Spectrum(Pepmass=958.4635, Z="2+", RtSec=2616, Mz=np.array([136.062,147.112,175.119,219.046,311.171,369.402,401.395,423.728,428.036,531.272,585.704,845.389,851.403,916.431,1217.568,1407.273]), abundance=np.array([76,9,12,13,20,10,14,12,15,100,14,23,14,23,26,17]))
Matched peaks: 175.119: y1, 531.272: y4, 845.389: y7, 916.431: y8, 1217.568: y11, 311.171: b3-18
Best candidate: LQSLQETAEAANEPMQR 90%
Modifications: none | Calculated mass: 1914.9105 Da | Precursor error: +1.0 ppm | Matched intensity: 51%

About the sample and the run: Sample details: organism: Bacillus sp. Proteolytic enzyme: trypsin.